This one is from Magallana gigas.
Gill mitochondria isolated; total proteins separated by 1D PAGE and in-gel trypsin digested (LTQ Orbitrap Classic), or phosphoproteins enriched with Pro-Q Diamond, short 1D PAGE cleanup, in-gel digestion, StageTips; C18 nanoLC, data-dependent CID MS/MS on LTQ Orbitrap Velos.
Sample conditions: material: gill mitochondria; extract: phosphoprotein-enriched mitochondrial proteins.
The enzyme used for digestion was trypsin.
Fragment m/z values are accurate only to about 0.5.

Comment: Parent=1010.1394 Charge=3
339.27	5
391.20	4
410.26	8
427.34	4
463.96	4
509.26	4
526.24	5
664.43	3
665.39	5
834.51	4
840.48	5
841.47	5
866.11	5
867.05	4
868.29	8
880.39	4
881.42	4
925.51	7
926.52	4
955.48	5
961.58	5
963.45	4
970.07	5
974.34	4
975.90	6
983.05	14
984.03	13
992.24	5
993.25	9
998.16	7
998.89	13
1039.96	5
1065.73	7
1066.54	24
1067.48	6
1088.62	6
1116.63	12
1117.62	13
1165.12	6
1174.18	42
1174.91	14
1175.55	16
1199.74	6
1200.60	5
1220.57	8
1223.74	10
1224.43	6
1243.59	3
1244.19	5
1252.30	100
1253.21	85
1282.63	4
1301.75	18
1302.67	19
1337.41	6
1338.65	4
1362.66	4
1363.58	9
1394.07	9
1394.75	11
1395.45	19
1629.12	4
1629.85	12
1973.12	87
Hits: {"QINAVGVDTPSTDYGM(+15.99)SSTYPC(+57.02)HTLLGK": "90%"}
Molecular formula: C129H202N34O46S2
Monoisotopic mass: 3027.3954 Da
Explained intensity: 36%
Bond coverage: 11 of 27
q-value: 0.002
Neutral mass: 3027.396 Da
Stretches of unproven order: Q1-I2, T9-D13, Y14-M16, S17-T19, P21-K28
Fragment ions: y23++ = 1252.30 | y21++ = 1174.18 | y24++ = 1301.75 | y20++ = 1116.63 | y22++ = 1223.74 | y12+ = 1363.58 | y26++ = 1394.07 | b4-NH3+ = 410.26 | y8+ = 925.51 | y9+ = 1088.62 | y21-H2O++ = 1165.12 | y25++ = 1337.41 | b7-NH3+ = 665.39 | y15++ = 866.11 | b5+ = 526.24 | b3-NH3+ = 339.27 | y8+ iso1 = 926.52 | b5-NH3+ = 509.26 | b9-NH3+ = 881.42 | b4+ = 427.34 | b9-H2O+ = 880.39 | b7-H2O+ = 664.43